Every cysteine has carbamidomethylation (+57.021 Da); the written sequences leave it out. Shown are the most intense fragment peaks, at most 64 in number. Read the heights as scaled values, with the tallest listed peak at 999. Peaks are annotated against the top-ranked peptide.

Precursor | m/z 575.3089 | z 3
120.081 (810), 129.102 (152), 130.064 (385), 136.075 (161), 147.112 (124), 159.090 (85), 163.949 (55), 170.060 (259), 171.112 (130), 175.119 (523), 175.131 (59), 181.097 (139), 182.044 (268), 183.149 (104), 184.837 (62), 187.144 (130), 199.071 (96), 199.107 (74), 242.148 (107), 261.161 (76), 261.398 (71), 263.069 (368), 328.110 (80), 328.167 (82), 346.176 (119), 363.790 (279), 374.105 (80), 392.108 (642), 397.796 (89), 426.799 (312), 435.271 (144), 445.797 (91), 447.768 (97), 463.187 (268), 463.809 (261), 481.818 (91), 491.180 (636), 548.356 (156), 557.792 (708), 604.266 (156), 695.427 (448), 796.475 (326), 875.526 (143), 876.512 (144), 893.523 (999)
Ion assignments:
- 120.081: immonium F
- 171.112: internal PT-CO
- 175.119: y1
- 181.097: internal PT-H2O
- 199.071: b2-CH4SO
- 199.107: internal PT
- 242.148: internal IQ
- 261.161: internal FL
- 263.069: b2
- 328.167: internal PTF-H2O
- 346.176: internal PTF
- 374.105: b3-H2O
- 392.108: b3
- 435.271: y3
- 463.187: a4
- 491.180: b4
- 548.356: y4
- 604.266: b5
- 695.427: y5
- 796.475: y6
- 893.523: y7
Assignment: DM(ox)EVIQVPTFLFIR
Assignment confidence: 99%
Runners-up: -
Chemical formula: C80H126N18O22S
Monoisotopic mass: 1722.9015 Da
Share of listed intensity explained: 60%
Cleavages seen: 10 of 13
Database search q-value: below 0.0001
Precursor neutral mass: 1722.905 Da
Stretches of unproven order: D1-M2, Q6-V7, F12-I13

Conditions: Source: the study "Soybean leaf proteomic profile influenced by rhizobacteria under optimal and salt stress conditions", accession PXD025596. The material is from Glycine max. Recorded for this sample: material: leaf; setting: growth chamber, vermiculite; time: 28 days after planting. The peptides come from proteins digested with trypsin. Acquisition instrument: Q Exactive HF.